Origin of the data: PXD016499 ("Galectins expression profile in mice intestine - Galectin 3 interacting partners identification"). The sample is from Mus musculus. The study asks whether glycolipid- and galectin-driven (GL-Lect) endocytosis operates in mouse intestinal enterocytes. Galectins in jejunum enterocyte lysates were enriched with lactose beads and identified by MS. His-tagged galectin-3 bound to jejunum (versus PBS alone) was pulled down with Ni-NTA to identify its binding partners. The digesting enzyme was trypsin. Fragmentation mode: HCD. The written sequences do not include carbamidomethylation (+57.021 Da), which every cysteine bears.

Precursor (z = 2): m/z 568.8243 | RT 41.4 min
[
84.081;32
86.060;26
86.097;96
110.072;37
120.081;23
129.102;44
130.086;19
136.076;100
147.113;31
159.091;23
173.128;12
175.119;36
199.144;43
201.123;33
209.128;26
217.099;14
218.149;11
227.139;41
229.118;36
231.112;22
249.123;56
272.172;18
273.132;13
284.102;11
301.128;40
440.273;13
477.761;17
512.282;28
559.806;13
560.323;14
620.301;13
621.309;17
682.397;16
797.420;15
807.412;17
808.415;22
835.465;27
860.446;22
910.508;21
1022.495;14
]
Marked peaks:
immonium L/I	86.097
y1-18	129.102
a2	199.144
b2	227.139
immonium H	110.072
immonium K-17	84.081
y1	147.113
b2-18	209.128
y7	910.508
y1-17	130.086
y5	682.397
y6	797.420
y3	440.273
Putative IDs: {"(+26.02)-LSLDELHRK": 0.40, "anything else": 0.60}
Observed mass: 1135.634 Da